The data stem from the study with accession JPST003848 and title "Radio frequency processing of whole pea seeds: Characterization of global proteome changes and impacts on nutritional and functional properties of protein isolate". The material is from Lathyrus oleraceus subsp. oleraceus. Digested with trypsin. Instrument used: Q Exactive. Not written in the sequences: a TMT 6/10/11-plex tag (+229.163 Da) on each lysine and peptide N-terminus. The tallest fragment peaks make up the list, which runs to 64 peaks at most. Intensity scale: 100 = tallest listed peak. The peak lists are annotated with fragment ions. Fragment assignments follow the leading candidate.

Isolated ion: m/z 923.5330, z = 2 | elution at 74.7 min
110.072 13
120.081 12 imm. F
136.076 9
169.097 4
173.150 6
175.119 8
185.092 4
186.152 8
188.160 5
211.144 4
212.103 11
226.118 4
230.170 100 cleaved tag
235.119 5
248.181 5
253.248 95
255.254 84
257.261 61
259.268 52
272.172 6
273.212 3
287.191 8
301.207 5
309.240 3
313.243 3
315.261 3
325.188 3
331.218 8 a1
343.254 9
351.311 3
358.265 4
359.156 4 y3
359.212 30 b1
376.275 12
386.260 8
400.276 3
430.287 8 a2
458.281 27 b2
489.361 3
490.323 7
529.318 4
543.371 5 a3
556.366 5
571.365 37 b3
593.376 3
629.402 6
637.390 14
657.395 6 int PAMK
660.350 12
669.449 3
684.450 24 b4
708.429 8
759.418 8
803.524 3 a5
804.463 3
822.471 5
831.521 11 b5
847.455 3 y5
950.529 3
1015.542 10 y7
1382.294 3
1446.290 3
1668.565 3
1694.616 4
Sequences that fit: {"EVLLFPAMKPQD": "98%"}
Elemental formula: C80[13C]8H142N16[15N]2O22S; Monoisotopic mass: 1845.0476 Da; Intensity explained: 34%; Protein match: Lysine--tRNA ligase (KIW84_014071, A0A9D5GYN3); Residues the ladder does not order: P6-A7, M8-K9, P10-D12